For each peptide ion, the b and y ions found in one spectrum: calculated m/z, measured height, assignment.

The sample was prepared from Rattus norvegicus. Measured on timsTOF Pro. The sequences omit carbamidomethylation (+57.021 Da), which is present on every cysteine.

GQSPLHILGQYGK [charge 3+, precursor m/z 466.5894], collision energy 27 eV
367.20 : 491 = y3
458.26 : 456 = y8(2+)
495.26 : 245 = y4
552.28 : 275 = y5
563.32 : 631 = y10(2+)
606.84 : 999 = y11(2+)
665.36 : 467 = y6
778.45 : 345 = y7
846.48 : 333 = b8
915.50 : 292 = y8
1028.59 : 205 = y9

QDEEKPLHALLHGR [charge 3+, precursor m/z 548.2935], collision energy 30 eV
369.20 : 619 = y3
402.24 : 784 = y7(2+)
482.28 : 331 = y4
489.24 : 552 = b8(2+)
507.30 : 999 = y9(2+)
571.35 : 662 = y10(2+)
595.37 : 864 = y5
635.87 : 533 = y11(2+)
637.84 : 643 = b11(2+)
666.40 : 643 = y6
700.39 : 766 = y12(2+)
734.88 : 313 = b13(2+)
803.46 : 374 = y7
1013.60 : 239 = y9

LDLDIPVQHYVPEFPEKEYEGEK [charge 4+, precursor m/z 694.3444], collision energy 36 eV
229.12 : 514 = b2
342.20 : 362 = b3
457.23 : 456 = b4
462.22 : 195 = y4
554.76 : 999 = y9(2+)
625.28 : 362 = y5
628.30 : 717 = y10(2+)
667.37 : 362 = b6
741.34 : 652 = y12(2+)
754.33 : 470 = y6
790.88 : 413 = y13(2+)
882.42 : 348 = y7
882.45 : 739 = b15(2+)
940.94 : 717 = y15(2+)
1004.97 : 803 = y16(2+)
1011.46 : 470 = y8
1103.03 : 500 = y18(2+)
1108.52 : 268 = y9
1159.57 : 369 = y19(2+)

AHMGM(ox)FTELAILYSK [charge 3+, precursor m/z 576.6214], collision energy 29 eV
396.66 : 447 = b7(2+)
397.21 : 999 = y3
510.29 : 582 = y4
517.73 : 441 = b9(2+)
519.30 : 300 = y9(2+)
544.20 : 300 = b5
553.24 : 472 = b10(2+)
623.38 : 172 = y5
691.27 : 147 = b6
694.41 : 460 = y6
694.86 : 55 = y12(2+)
807.50 : 368 = y7
921.36 : 417 = b8
936.54 : 478 = y8

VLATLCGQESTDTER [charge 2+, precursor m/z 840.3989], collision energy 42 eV
385.24 : 999 = b4
405.21 : 428 = y3
498.33 : 812 = b5
520.24 : 401 = y4
621.28 : 544 = y5
658.36 : 482 = b6
708.32 : 473 = y6
837.36 : 339 = y7
843.44 : 812 = b8
965.42 : 490 = y8
972.48 : 410 = b9
1022.44 : 633 = y9
1059.51 : 223 = b10
1182.47 : 419 = y10
1295.55 : 731 = y11

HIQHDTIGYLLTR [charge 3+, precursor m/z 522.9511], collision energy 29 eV
316.15 : 420 = b5(2+)
366.67 : 465 = b6(2+)
379.21 : 267 = b3
389.25 : 290 = y3
451.73 : 551 = b8(2+)
502.33 : 494 = y4
516.27 : 216 = b4
533.26 : 999 = b9(2+)
631.29 : 340 = b5
665.40 : 443 = y5
722.42 : 596 = y6
732.34 : 420 = b6
835.50 : 375 = y7
902.45 : 346 = b8
936.55 : 233 = y8
1065.51 : 238 = b9
1188.64 : 238 = y10

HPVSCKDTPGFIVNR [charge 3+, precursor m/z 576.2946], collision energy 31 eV
235.12 : 221 = b2
289.16 : 367 = y2
334.19 : 357 = b3
388.23 : 391 = y3
401.73 : 469 = y7(2+)
412.69 : 330 = b7(2+)
421.22 : 200 = b4
452.26 : 544 = y8(2+)
463.21 : 296 = b8(2+)
501.31 : 353 = y4
540.25 : 190 = b10(2+)
581.25 : 190 = b5
613.78 : 235 = b11(2+)
648.38 : 496 = y5
653.83 : 163 = y11(2+)
670.33 : 313 = b12(2+)
697.35 : 296 = y12(2+)
705.40 : 527 = y6
709.35 : 357 = b6
746.88 : 347 = y13(2+)
795.41 : 595 = y14(2+)
802.46 : 999 = y7
824.37 : 279 = b7
903.50 : 139 = y8
925.42 : 265 = b8
1018.53 : 139 = y9
1079.49 : 143 = b10
1146.63 : 160 = y10

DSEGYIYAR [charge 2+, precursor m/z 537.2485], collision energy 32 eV
203.07 : 166 = b2
246.16 : 198 = y2
332.11 : 152 = b3
389.13 : 76 = b4
409.22 : 427 = y3
522.30 : 303 = y4
552.19 : 112 = b5
665.28 : 15 = b6
685.37 : 245 = y5
742.39 : 999 = y6
871.43 : 466 = y7
958.46 : 80 = y8

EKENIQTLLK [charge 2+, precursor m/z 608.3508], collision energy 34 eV
258.14 : 473 = b2
260.20 : 484 = y2
387.19 : 494 = b3
474.33 : 484 = y4
602.39 : 421 = y5
614.31 : 720 = b5
715.47 : 999 = y6
742.37 : 379 = b6
829.51 : 699 = y7
843.42 : 116 = b7
956.50 : 231 = b8
958.56 : 668 = y8
1069.59 : 279 = b9

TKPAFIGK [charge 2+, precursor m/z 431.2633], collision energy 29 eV
204.13 : 431 = y2
317.22 : 601 = y3
464.29 : 590 = y4
535.32 : 999 = y5
632.38 : 818 = y6

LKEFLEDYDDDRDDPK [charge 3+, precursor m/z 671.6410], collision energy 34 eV
244.17 : 565 = y2
371.23 : 280 = b3
430.69 : 545 = y7(2+)
569.74 : 454 = y9(2+)
631.38 : 386 = b5
691.77 : 261 = y11(2+)
748.31 : 372 = y12(2+)
760.42 : 343 = b6
821.85 : 256 = y13(2+)
827.87 : 348 = b13(2+)
860.37 : 251 = y7
875.45 : 208 = b7
885.38 : 999 = b14(2+)
886.37 : 314 = y14(2+)
1038.51 : 362 = b8
1138.46 : 275 = y9
1253.49 : 246 = y10
1268.57 : 130 = b10
1382.53 : 159 = y11

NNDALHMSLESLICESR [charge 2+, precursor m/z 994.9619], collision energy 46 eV
528.24 : 599 = b5
551.22 : 858 = y4
664.31 : 435 = y5
665.30 : 999 = b6
777.39 : 646 = y6
796.34 : 552 = b7
864.42 : 881 = y7
883.37 : 552 = b8
996.46 : 106 = b9
1106.55 : 129 = y9
1125.50 : 106 = b10
1193.58 : 411 = y10
1324.62 : 823 = y11
1325.62 : 799 = b12
1438.70 : 905 = b13

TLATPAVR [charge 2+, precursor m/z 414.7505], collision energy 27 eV
215.14 : 354 = b2
274.19 : 333 = y2
286.18 : 325 = b3
345.22 : 390 = y3
442.28 : 501 = y4
543.32 : 621 = y5
614.36 : 999 = y6
727.45 : 201 = y7